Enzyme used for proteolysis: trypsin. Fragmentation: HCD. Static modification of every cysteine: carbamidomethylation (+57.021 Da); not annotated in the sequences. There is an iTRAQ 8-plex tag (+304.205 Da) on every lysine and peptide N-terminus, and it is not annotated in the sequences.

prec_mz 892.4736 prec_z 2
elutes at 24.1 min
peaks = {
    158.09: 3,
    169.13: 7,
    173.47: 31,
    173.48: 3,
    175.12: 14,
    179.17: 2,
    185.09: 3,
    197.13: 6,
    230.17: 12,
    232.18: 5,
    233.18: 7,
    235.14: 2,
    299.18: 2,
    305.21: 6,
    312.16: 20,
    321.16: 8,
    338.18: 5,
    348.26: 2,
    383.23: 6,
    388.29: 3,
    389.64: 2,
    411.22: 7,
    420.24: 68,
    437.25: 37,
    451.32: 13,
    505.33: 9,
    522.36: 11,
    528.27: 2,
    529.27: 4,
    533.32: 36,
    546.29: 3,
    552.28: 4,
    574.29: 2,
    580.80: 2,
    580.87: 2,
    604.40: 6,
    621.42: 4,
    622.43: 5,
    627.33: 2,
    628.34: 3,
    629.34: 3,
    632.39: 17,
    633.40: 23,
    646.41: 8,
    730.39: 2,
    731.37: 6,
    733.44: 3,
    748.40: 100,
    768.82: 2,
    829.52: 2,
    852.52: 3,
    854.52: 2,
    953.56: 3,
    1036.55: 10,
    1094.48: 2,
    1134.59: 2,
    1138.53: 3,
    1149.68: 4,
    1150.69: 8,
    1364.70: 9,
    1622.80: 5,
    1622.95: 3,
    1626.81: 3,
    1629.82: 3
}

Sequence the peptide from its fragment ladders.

At charge 2+, a precursor m/z of 892.4736 gives a neutral mass of 1782.933 Da.

The y ions, taken from the C-terminus, build up from water plus a proton (19.018):
y1 175.12: +156.10 = R
y2 338.18: +163.06 = Y
y3 437.25: +99.07 = V
y4 552.28: +115.03 = D
y6 748.40: +196.12 = perhaps P + V (order unknown)
y? 1138.53: +390.13 = a gap, left open
y? 1364.70: +226.17 = possibly L/I + L/I
Step from the last y ion to MH+: 419.24 = D with the terminal +304.21

b series | from N-terminus | start H+ (1.007):
b1 420.24: +419.23 = D with the terminal +304.21
b2 533.32: +113.08 = L/I
b3 646.41: +113.09 = L/I
b4 733.44: +87.03 = S
b? 1036.55: +303.11 = a gap, left open

What the steps support is DLLS(303.11 Da)(196.12 Da)DVYR; they leave the rest open. Leu and Ile weigh the same, so both are written L.

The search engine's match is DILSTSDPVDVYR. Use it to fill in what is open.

303.11 Da is TSD, whose residues add up to 303.107.
196.12 Da is PV, whose residues add up to 196.121.
Whole peptide: calculated 1782.931 Da, measured 1782.933.

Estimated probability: 99%
Fragment annotation:
175.12  y1
338.18  y2
437.25  y3
552.28  y4
748.40  y6
1138.53  y10
1364.70  y12
420.24  b1
533.32  b2
646.41  b3
733.44  b4
1036.55  b7
158.09  y1-NH3
321.16  y2-NH3
730.39  y6-H2O
731.37  y6-NH3
505.33  a2
169.13  int(PV-CO)
197.13  int(PV)
312.16  int(DPV)
411.22  int(PVDV)
574.29  int(PVDVY)
305.21  whole tag